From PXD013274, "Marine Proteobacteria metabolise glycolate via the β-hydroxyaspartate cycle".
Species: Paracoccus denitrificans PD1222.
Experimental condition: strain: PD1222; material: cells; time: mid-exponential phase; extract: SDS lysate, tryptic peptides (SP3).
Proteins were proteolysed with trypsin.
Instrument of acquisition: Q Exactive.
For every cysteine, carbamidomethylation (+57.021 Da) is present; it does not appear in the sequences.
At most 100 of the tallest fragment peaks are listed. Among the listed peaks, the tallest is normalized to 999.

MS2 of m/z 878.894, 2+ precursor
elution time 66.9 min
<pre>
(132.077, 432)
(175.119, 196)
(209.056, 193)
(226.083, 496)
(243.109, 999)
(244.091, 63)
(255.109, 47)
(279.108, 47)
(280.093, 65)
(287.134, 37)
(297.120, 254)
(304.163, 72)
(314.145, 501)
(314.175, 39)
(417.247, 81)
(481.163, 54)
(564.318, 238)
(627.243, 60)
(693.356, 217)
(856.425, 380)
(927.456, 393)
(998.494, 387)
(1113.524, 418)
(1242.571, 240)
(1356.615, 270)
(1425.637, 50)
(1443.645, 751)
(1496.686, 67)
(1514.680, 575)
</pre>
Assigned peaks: 175.119 [y(1)]; 304.163 [y(2)]; 417.247 [y(3)]; 564.318 [y(4)]; 693.356 [y(5)]; 856.425 [y(6)]; 927.456 [y(7)]; 998.494 [y(8)]; 1113.524 [y(9)]; 1242.571 [y(10)]; 1356.615 [y(11)]; 1443.645 [y(12)]; 1514.680 [y(13)]; 243.109 [b(2)]; 314.145 [b(3)]; 287.134 [y(2)-NH3]; 1425.637 [y(12)-H2O]; 1496.686 [y(13)-H2O]; 226.083 [b(2)-NH3]; 297.120 [b(3)-NH3]; 627.243 [b(6)-NH3]; 244.091 [internal NE]
Assignment: NQASNEDAAYEFLER (99%)
Modifications: none; Elemental formula: C74H109N21O29; Calculated monoisotopic mass: 1755.7700 Da; Explained intensity: 89%; Bonds covered: 13 of 14; Precursor neutral mass: 1755.773 Da; Residues whose order the peaks leave open: N1-Q2